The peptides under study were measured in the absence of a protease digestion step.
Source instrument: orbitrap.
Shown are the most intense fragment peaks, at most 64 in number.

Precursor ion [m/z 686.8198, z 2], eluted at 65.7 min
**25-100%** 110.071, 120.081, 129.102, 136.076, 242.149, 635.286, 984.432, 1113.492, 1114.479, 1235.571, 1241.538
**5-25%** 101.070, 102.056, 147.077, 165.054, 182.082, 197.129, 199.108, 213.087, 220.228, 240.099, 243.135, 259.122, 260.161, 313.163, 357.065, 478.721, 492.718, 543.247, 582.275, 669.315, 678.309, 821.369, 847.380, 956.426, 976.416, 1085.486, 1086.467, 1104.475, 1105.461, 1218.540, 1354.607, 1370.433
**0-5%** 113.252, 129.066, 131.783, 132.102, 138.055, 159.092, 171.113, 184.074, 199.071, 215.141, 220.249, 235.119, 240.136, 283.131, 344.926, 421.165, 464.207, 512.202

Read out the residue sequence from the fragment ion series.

The uncharged mass of the precursor at m/z 686.8198 (2+) is 1371.625 Da.

Reading the y ions from the C-terminus, with water plus a proton (19.018) as the start:
y1 132.102: +113.084 = L/I
y2 260.161: +128.059 = Q
y? 1235.571: +975.410 = an unresolved gap
Delta (MH+ - last y): 137.06 = H

b ladder, read from the N-terminal end, beginning with a proton (1.007):
b2 235.119: +234.112 = tentatively A + Y, or F + S, or H + P, order unknown
b? 635.286: +400.167 = an unresolved gap
b? 821.369: +186.083 = W
b? 984.432: +163.063 = Y
b? 1241.538: +257.106 = tentatively A + W, or E + Q, order unknown
From the last b ion to the whole peptide (MH+ - H2O): 113.08 = L/I

Between the cleavages of b 235.119 and y 1235.571, by the precursor mass: 97.05 = P
Between the cleavages of b 984.432 and y 260.161, by the precursor mass: 129.05 = E

Putting the steps together: HP<400.167>WYEQL. This is not a full sequence. L stands for leucine or isoleucine, which have the same mass.

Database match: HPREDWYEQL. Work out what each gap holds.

400.167 Da is RED, whose residues add up to 400.171.
Total: 1371.621 Da calculated, 1371.625 Da from the precursor.

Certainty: 0.99
Peaks accounted for: 101.070 (Imm-Q); 102.056 (Imm-E); 110.071 (Imm-H); 132.102 (y1); 136.076 (Imm-Y); 159.092 (Imm-W); 235.119 (b2); 242.149 (y2-H2O); 243.135 (y2-NH3); 260.161 (y2); 492.718 (b7^2); 635.286 (b5); 678.309 (precursor-NH3^2); 821.369 (b6); 984.432 (b7); 1218.540 (y9-NH3); 1235.571 (y9); 1241.538 (b9)